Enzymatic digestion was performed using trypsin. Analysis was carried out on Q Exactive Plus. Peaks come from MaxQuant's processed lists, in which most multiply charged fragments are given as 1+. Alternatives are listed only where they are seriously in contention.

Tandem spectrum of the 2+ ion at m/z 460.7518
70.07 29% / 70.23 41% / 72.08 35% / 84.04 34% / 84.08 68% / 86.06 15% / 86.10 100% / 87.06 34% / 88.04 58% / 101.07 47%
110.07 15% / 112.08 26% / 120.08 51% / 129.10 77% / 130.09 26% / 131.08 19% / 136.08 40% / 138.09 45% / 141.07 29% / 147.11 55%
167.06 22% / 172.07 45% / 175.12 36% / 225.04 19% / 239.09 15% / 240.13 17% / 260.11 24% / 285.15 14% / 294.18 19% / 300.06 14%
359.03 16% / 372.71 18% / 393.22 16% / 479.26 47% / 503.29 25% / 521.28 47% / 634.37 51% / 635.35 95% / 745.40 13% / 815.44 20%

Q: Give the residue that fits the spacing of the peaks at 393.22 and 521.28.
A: The distance between the peaks is 128.06, which fits the residue mass of glutamine (Q), 128.06.

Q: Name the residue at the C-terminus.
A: Arginine, written R.

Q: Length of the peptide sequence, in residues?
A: The peptide is 8 residues long.

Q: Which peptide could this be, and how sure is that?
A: GTQIQAFR (very high, 99%)

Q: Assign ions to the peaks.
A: immonium Q-NH3 (84.04), immonium L/I (86.10), immonium Q (101.07), immonium F (120.08), a2 (131.08), b2-H2O (141.07), y1 (175.12), y3 (393.22), y4 (521.28), y5 (634.37), y6-NH3 (745.40)

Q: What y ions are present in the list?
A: y1, y3, y4 and y5.

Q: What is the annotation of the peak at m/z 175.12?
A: That peak, m/z 175.12, is y1: the last residue (R), charge 1+.

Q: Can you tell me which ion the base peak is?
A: At m/z 86.10: immonium L/I, corresponding to the immonium ion of leucine or isoleucine.

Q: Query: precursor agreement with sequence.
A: The calculated m/z is 460.7511, so the error is +1.6 ppm.